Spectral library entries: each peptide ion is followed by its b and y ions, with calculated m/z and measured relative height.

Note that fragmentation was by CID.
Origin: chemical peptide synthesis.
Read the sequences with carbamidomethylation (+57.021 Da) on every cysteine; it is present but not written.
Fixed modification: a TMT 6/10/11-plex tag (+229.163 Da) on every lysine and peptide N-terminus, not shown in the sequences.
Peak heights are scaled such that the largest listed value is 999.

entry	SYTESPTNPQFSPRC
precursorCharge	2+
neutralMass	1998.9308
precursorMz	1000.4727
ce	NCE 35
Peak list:
Mz 317.20 Int 100 b1
Mz 432.20 Int 100 y3
Mz 480.27 Int 180 b2
Mz 519.23 Int 290 y4
Mz 553.76 Int 60 y9^2+
Mz 581.31 Int 240 b3
Mz 666.30 Int 200 y5
Mz 710.36 Int 899 b4
Mz 760.84 Int 20 y13^2+
Mz 794.36 Int 40 y6
Mz 797.39 Int 799 b5
Mz 842.38 Int 20 y14^2+
Mz 891.41 Int 999 y7
Mz 894.44 Int 40 b6
Mz 911.45 Int 310 b14^2+
Mz 1005.46 Int 70 y8
Mz 1106.50 Int 90 y9
Mz 1109.53 Int 909 b8
Mz 1203.56 Int 959 y10
Mz 1206.58 Int 40 b9
Mz 1290.59 Int 989 y11
Mz 1334.64 Int 200 b10
Mz 1419.63 Int 290 y12
Mz 1481.71 Int 300 b11
Mz 1520.68 Int 350 y13
Mz 1568.74 Int 210 b12
Mz 1665.80 Int 30 b13
Mz 1683.74 Int 260 y14

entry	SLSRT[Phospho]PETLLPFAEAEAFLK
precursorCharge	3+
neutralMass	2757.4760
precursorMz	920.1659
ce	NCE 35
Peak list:
Mz 376.28 Int 240 y1
Mz 427.72 Int 60 b5^2+
Mz 430.29 Int 30 b2
Mz 476.25 Int 10 b6^2+
Mz 489.36 Int 140 y2
Mz 517.32 Int 30 b3
Mz 518.80 Int 20 y7^2+
Mz 540.77 Int 40 b7^2+
Mz 554.32 Int 50 y8^2+
Mz 591.29 Int 10 b8^2+
Mz 627.85 Int 20 y9^2+
Mz 636.43 Int 160 y3
Mz 647.83 Int 50 b9^2+
Mz 673.42 Int 30 b4
Mz 676.38 Int 160 y10^2+
Mz 704.38 Int 390 b10^2+
Mz 707.47 Int 180 y4
Mz 732.92 Int 100 y11^2+
Mz 752.90 Int 50 b11^2+
Mz 789.46 Int 170 y12^2+
Mz 826.44 Int 999 b12^2+
Mz 836.51 Int 140 y5
Mz 839.98 Int 50 y13^2+
Mz 854.43 Int 90 b5
Mz 861.96 Int 80 b13^2+
Mz 904.51 Int 100 y14^2+
Mz 907.55 Int 70 y6
Mz 926.48 Int 30 b14^2+
Mz 951.49 Int 10 b6
Mz 953.03 Int 150 y15^2+
Mz 961.99 Int 100 b15^2+
Mz 1026.52 Int 150 b16^2+
Mz 1036.59 Int 100 y7
Mz 1043.54 Int 20 y16^2+
Mz 1062.03 Int 180 b17^2+
Mz 1080.53 Int 30 b7
Mz 1107.62 Int 50 y8
Mz 1121.59 Int 50 y17^2+
Mz 1135.57 Int 170 b18^2+
Mz 1165.11 Int 20 y18^2+
Mz 1181.58 Int 40 b8
Mz 1192.11 Int 150 b19^2+
Mz 1221.65 Int 30 y19^2+
Mz 1254.69 Int 30 y9
Mz 1294.66 Int 30 b9
Mz 1351.75 Int 310 y10
Mz 1407.74 Int 90 b10
Mz 1464.83 Int 80 y11
Mz 1577.91 Int 20 y12
Mz 1678.96 Int 20 y13
Mz 1905.06 Int 10 y15

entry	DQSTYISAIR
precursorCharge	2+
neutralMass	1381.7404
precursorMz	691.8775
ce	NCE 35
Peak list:
Mz 288.20 Int 40 y2
Mz 345.20 Int 759 b1
Mz 359.24 Int 40 y3
Mz 361.71 Int 70 y6^2+
Mz 412.24 Int 50 y7^2+
Mz 446.27 Int 220 y4
Mz 455.75 Int 20 y8^2+
Mz 473.26 Int 280 b2
Mz 559.36 Int 150 y5
Mz 560.29 Int 260 b3
Mz 661.34 Int 669 b4
Mz 722.42 Int 200 y6
Mz 823.47 Int 260 y7
Mz 824.40 Int 999 b5
Mz 910.50 Int 460 y8
Mz 937.48 Int 649 b6
Mz 1024.51 Int 300 b7
Mz 1038.56 Int 789 y9
Mz 1095.55 Int 480 b8
Mz 1208.64 Int 440 b9

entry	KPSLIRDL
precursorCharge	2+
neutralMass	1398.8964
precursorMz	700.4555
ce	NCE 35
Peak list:
Mz 403.23 Int 12 y3
Mz 442.80 Int 23 b4^2+
Mz 499.34 Int 70 b5^2+
Mz 516.31 Int 12 y4
Mz 577.39 Int 267 b6^2+
Mz 587.43 Int 360 b1
Mz 629.40 Int 23 y5
Mz 634.91 Int 999 b7^2+
Mz 684.48 Int 35 b2
Mz 813.48 Int 302 y7
Mz 884.60 Int 23 b4
Mz 997.68 Int 23 b5

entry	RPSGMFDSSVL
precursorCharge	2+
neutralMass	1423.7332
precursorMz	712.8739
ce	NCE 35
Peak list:
Mz 231.17 Int 10 y2
Mz 379.71 Int 10 b5^2+
Mz 386.27 Int 40 b1
Mz 453.25 Int 40 b6^2+
Mz 483.32 Int 20 b2
Mz 510.76 Int 999 b7^2+
Mz 520.26 Int 10 y5
Mz 554.28 Int 100 b8^2+
Mz 570.36 Int 30 b3
Mz 597.79 Int 370 b9^2+
Mz 627.38 Int 30 b4
Mz 647.33 Int 709 b10^2+
Mz 667.33 Int 30 y6
Mz 758.42 Int 20 b5
Mz 905.49 Int 20 b6
Mz 1020.51 Int 30 b7
Mz 1039.48 Int 40 y10
Mz 1107.55 Int 20 b8
Mz 1194.58 Int 70 b9
Mz 1293.65 Int 10 b10

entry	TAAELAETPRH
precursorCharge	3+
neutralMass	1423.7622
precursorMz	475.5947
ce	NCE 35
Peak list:
Mz 156.08 Int 40 y1
Mz 205.12 Int 20 y3^2+
Mz 255.64 Int 100 y4^2+
Mz 312.18 Int 20 y2
Mz 320.16 Int 50 y5^2+
Mz 355.68 Int 150 y6^2+
Mz 402.26 Int 70 b2
Mz 409.23 Int 589 y3
Mz 412.22 Int 100 y7^2+
Mz 510.28 Int 450 y4
Mz 512.26 Int 20 y9^2+
Mz 602.33 Int 999 b4
Mz 635.35 Int 410 b10^2+
Mz 639.32 Int 669 y5
Mz 710.36 Int 290 y6
Mz 715.42 Int 599 b5
Mz 786.46 Int 190 b6
Mz 823.44 Int 20 y7
Mz 915.50 Int 80 b7

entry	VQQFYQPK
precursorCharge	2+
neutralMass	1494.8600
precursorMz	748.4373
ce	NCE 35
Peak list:
Mz 329.24 Int 120 b1
Mz 376.28 Int 230 y1
Mz 456.26 Int 40 y5^2+
Mz 457.30 Int 140 b2
Mz 473.33 Int 999 y2
Mz 584.32 Int 160 y7^2+
Mz 585.36 Int 260 b3
Mz 601.39 Int 130 y3
Mz 732.42 Int 410 b4
Mz 764.45 Int 160 y4
Mz 895.49 Int 290 b5
Mz 911.52 Int 200 y5
Mz 1023.55 Int 749 b6
Mz 1039.58 Int 80 y6
Mz 1120.60 Int 60 b7
Mz 1167.64 Int 160 y7